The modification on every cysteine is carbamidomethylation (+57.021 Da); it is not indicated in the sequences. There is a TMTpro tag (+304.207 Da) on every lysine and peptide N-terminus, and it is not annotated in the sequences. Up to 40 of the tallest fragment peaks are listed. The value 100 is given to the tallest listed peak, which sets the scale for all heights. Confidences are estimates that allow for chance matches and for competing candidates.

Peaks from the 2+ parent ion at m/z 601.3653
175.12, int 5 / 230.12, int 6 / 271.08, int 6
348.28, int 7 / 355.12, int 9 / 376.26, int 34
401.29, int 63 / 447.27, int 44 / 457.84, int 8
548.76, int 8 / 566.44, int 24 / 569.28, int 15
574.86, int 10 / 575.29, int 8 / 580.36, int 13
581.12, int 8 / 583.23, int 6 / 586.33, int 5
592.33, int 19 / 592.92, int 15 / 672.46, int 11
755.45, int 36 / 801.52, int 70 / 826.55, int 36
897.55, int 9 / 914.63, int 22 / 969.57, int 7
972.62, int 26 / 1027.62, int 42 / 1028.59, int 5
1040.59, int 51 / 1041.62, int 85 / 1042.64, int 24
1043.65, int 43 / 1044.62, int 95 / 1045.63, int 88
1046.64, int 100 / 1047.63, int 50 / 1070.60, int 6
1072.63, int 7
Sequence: AAPQEILR
Est. probability: 0.99
Modified residues: only the fixed ones
Calculated monoisotopic mass: 1200.7151 Da
Mass error: +0.8 ppm
Share of listed intensity explained: 36%
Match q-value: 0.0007
Observed mass: 1200.716 Da
Identified fragments: 175.12: y1, 401.29: y3, 755.45: y6, 826.55: y7, 376.26: b1, 447.27: b2, 672.46: b4, 801.52: b5, 914.63: b6, 1027.62: b7, 271.08: y2-NH3, 897.55: b6-NH3, 348.28: a1, 592.33: parent-H2O++, 1028.59: b7 isotope

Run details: The sample was taken from Streptomyces formicae. Conditions of this sample: material: whole-cell biomass; medium: SFM agar; time: 5 days growth. The proteins had been digested by trypsin. How were the spectra acquired? On Orbitrap Eclipse, using CID. The fragment scans are low resolution (about ±0.5 m/z).